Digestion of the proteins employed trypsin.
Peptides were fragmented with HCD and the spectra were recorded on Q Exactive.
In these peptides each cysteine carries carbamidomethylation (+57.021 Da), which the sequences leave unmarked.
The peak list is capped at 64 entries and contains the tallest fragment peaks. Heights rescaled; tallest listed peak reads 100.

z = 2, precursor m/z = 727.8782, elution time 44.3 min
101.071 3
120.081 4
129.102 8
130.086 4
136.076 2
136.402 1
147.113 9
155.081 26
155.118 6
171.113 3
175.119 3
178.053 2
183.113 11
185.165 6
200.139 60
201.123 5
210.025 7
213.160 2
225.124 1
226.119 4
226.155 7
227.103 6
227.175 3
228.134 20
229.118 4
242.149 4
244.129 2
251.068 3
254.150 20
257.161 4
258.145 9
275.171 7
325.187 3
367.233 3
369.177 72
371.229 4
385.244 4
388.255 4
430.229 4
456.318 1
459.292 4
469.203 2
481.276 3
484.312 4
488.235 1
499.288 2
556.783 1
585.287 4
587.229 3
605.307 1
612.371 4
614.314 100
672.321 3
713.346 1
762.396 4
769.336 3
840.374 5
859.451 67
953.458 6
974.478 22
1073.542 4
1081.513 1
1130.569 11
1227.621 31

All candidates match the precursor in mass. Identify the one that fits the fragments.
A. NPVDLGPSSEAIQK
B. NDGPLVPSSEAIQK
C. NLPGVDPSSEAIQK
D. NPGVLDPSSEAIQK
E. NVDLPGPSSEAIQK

It's C: NLPGVDPSSEAIQK.

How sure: confident
Marked peaks: 101.071 Imm-Q, 129.102 y1-18, 130.086 y1-17, 147.113 y1, 155.081 int PG, 200.139 a2, 228.134 b2, 242.149 int IQ, 254.150 int PGV, 257.161 y2-18, 258.145 y2-17, 275.171 y2, 325.187 b3, 367.233 int LPGV, 369.177 int PGVD, 371.229 y3-17, 388.255 y3, 430.229 y8^2, 459.292 y4, 481.276 b5, 556.783 y11-18^2, 585.287 int PSSEAI, 605.307 y12-18^2, 614.314 y12^2, 762.396 y7, 859.451 y8, 974.478 y9, 1073.542 y10, 1130.569 y11, 1227.621 y12